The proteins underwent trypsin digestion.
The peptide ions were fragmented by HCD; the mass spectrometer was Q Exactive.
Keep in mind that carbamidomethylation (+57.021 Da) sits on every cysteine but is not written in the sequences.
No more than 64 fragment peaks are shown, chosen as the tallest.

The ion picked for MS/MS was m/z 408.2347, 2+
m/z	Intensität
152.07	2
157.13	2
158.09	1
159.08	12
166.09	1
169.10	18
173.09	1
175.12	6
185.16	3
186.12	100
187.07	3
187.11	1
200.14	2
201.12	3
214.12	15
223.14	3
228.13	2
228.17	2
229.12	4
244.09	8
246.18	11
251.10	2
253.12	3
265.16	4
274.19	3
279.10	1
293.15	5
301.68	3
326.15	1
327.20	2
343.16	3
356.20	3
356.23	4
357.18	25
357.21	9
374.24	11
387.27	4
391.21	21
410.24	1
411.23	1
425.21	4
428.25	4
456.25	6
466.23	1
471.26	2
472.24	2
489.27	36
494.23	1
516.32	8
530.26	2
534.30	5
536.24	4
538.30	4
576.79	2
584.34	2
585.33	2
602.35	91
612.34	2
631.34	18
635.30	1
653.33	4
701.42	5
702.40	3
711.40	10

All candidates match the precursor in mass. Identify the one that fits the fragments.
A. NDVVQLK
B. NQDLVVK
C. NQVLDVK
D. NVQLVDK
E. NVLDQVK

Chosen: E (NVLDQVK). The counts of b and y ions that match are 1 for A, 2 for B, 2 for C, 4 for D and 8 for E.

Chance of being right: 99%
Peak assignments:
- a2, 186.12
- int. QV-CO, 200.14
- int. LD-CO, 201.12
- b2, 214.12
- int. QV, 228.13
- y2-H2O, 228.17
- int. LD, 229.12
- int. DQ, 244.09
- y2, 246.18
- y5^2, 301.68
- b3, 327.20
- int. DQV, 343.16
- y3-H2O, 356.23
- int. LDQ, 357.18
- y3-NH3, 357.21
- y3, 374.24
- int. VLDQ, 456.25
- y4-H2O, 471.26
- y4-NH3, 472.24
- y4, 489.27
- y5-H2O, 584.34
- y5-NH3, 585.33
- y5, 602.35
- y6, 701.42